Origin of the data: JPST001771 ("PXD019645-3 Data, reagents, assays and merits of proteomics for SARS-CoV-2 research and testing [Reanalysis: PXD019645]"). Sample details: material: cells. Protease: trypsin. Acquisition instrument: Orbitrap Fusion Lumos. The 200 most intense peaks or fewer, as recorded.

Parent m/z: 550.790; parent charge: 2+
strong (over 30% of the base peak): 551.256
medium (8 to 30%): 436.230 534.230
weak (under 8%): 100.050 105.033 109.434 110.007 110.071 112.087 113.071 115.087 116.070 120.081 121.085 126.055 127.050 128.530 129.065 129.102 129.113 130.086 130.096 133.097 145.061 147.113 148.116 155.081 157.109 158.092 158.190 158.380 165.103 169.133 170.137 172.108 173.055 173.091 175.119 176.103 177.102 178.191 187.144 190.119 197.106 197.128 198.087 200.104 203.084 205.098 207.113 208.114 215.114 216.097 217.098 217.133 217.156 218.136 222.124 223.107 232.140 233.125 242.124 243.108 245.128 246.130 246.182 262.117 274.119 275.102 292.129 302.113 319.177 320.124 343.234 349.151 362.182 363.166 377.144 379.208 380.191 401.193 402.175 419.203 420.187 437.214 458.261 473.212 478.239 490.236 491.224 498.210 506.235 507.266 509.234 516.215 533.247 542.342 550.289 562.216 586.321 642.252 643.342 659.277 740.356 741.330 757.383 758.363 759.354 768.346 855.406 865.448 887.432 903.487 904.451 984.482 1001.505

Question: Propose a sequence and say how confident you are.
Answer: VPFNGQDPVK
Confidence: 99%

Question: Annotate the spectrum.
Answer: y1 = 147.113, y2 = 246.182, y3 = 343.234, y4 = 458.261, y5 = 586.321, y6 = 643.342, y7 = 757.383, y8 = 904.451, y9 = 1001.505, b2 = 197.128, b8 = 855.406, y1-18 = 129.102, y1-17 = 130.086, y7-17 = 740.356, y8-17 = 887.432, y9-17 = 984.482, a2 = 169.133, immonium F = 120.081, immonium F iso1 = 121.085, y1 iso1 = 148.116, a2 iso1 = 170.137